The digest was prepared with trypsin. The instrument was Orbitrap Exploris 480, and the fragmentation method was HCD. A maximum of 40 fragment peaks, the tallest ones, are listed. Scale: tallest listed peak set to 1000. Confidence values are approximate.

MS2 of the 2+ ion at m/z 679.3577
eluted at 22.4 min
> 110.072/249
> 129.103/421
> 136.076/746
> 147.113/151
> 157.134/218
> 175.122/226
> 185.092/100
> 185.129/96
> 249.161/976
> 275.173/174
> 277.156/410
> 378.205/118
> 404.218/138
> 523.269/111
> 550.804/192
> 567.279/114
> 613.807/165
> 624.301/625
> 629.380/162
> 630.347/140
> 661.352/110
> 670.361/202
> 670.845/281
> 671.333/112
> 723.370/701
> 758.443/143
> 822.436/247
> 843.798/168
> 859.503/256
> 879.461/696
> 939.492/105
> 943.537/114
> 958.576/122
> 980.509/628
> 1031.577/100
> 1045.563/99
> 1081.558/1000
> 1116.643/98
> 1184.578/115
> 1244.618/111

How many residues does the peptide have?
The peptide is 13 residues long.

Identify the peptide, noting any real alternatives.
* LYTTGVVGYEGAK (0.99)

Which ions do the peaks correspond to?
1081.558: y11 | 249.161: a2 | 136.076: imm(Y) | 723.370: y7 | 879.461: y9 | 980.509: y10 | 624.301: y6 | 129.103: y1-H2O | 277.156: b2 | 670.845: precursor-NH3++ | 822.436: y8 | 275.173: y3 | 613.807: y12-H2O++ | 147.113: y1 | 404.218: y4 | 378.205: b3 | 567.279: y5 | 1244.618: y12